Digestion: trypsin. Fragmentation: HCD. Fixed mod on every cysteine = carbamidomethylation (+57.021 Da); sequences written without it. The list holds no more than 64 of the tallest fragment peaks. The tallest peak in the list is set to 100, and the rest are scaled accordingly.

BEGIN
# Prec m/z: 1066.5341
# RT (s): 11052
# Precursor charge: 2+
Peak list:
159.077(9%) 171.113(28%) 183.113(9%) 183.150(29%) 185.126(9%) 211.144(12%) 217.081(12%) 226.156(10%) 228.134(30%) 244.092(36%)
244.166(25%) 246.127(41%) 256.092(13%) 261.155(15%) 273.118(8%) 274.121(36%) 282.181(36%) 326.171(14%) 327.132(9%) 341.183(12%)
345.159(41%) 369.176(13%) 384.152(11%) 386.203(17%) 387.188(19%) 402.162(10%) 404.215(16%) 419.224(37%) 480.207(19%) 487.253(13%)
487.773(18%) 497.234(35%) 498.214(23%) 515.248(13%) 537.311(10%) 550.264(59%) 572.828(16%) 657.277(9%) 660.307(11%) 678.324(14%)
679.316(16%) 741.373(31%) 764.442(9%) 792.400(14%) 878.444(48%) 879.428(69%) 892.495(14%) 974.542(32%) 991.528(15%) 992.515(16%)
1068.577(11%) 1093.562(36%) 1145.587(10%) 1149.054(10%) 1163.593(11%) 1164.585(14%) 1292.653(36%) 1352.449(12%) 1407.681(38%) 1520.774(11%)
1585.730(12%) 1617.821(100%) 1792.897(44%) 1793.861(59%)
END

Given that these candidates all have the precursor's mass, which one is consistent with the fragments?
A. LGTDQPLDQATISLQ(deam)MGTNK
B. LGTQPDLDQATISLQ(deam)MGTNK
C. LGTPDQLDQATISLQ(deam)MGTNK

LGTDQPLDQATISLQ(deam)MGTNK, labeled A. b and y ions matched to peaks: 16 for A, 13 for B and 13 for C.

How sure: very high, 99%
Fragment annotation:
y2	261.155
y4	419.224
y5	550.264
y6	679.316
y7	792.400
y8	879.428
y9	992.515
y10	1093.562
y11	1164.585
y12	1292.653
y13	1407.681
y14	1520.774
y15	1617.821
b2	171.113
b4	387.188
b5	515.248
b4-H2O	369.176
b5-H2O	497.234
b5-NH3	498.214
a3	244.166
a5	487.253
int. GT	159.077
int. PL-CO	183.150
int. PL	211.144
int. TD	217.081
int. DQ	244.092
int. GTN	273.118
int. PLD	326.171
int. GTDQ	402.162